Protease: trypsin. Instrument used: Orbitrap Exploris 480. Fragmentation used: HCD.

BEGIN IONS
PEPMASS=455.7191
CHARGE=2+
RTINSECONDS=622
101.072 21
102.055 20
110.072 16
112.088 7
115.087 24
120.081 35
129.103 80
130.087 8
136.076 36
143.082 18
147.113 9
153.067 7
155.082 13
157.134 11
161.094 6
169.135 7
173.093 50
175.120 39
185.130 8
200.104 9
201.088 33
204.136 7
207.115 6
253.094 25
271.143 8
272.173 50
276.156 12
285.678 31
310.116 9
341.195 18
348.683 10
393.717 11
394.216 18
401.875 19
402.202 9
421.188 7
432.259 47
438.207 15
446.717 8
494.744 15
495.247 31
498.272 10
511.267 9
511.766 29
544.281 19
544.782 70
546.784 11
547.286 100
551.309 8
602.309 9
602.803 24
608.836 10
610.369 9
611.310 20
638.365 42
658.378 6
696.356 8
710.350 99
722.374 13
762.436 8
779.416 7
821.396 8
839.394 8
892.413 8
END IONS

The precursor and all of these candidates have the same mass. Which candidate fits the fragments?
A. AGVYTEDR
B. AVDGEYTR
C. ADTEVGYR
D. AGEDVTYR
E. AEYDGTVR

Candidate E.

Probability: 0.99
Peaks accounted for: 547.286 [y5], 710.350 [y6], 173.093 [a2], 432.259 [y4], 175.120 [y1], 136.076 [immonium Y], 201.088 [b2], 102.055 [immonium E], 839.394 [y7], 446.717 [precursor-H2O++], 112.088 [immonium R-NH3]